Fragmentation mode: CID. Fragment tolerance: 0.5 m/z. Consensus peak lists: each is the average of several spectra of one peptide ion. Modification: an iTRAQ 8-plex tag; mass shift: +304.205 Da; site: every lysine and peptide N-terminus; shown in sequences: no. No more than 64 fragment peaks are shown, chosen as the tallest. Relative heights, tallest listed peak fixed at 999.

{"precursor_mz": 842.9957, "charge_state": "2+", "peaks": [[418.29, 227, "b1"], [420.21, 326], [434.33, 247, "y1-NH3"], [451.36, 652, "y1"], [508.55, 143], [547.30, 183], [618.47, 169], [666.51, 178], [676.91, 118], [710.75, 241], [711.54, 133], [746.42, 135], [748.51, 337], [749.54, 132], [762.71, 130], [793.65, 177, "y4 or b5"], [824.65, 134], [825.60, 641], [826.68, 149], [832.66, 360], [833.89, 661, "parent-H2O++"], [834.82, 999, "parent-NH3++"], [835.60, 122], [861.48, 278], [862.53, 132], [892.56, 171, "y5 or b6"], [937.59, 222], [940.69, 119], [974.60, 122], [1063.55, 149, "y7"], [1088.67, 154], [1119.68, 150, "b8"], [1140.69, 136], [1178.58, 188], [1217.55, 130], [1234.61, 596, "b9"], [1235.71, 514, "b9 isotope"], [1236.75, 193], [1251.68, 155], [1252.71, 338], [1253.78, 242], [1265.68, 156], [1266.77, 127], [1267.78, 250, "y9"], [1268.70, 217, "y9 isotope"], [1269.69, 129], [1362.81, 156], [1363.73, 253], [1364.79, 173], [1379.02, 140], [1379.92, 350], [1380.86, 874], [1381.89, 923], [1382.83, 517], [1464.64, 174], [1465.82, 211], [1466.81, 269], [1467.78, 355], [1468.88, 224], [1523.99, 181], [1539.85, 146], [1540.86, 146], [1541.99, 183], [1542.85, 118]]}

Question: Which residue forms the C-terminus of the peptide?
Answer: K, lysine.

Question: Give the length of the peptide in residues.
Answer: Its length is 10 residues.

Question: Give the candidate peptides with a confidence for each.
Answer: LGFNGVLNDK - 0.98

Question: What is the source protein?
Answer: Aminopeptidase M1 (APM1, Q8VZH2), residues 105 to 114.

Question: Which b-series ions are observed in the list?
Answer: b1, b8 and b9.